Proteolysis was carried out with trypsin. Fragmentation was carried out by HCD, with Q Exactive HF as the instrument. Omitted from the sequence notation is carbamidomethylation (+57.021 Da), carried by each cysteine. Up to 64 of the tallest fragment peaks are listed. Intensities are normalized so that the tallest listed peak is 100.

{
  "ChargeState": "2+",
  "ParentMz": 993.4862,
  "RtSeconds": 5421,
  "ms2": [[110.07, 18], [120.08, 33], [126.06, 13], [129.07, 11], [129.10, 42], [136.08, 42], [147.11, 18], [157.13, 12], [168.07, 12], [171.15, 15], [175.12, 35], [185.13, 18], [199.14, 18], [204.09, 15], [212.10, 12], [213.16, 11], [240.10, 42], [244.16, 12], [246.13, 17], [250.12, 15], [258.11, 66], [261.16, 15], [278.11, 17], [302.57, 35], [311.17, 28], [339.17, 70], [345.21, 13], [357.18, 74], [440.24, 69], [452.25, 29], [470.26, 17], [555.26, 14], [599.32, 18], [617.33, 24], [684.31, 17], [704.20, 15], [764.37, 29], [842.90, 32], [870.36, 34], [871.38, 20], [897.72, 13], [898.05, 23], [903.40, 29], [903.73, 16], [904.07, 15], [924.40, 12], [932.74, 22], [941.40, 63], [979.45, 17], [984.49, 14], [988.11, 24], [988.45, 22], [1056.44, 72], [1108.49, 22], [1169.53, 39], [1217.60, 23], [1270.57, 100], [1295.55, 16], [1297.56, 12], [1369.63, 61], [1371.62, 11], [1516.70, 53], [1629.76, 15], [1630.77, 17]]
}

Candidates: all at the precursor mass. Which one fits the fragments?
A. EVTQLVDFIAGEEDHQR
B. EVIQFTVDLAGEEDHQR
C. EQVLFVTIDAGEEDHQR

Answer: C
Tally of matched b and y ions: 6 for A, 11 for B and 16 for C.

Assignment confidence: 99%
Ion assignments:
  175.12 y1 +R
  440.24 y3 +HQ
  555.26 y4 +D
  684.31 y5 +E
  870.36 y7 +GE
  941.40 y8 +A
  1056.44 y9 +D
  1169.53 y10 +I
  1270.57 y11 +T
  1369.63 y12 +V
  1516.70 y13 +F
  1629.76 y14 +L
  258.11 b2 +EQ
  357.18 b3 +V
  470.26 b4 +L
  617.33 b5 +F
  240.10 b2-H2O
  339.17 b3-H2O
  452.25 b4-H2O
  599.32 b5-H2O
  984.49 precursor-H2O²⁺
  129.07 int(AG)
  213.16 int(VL)
  261.16 int(LF)
  110.07 Imm-H
  120.08 Imm-F
  1630.77 y14 13C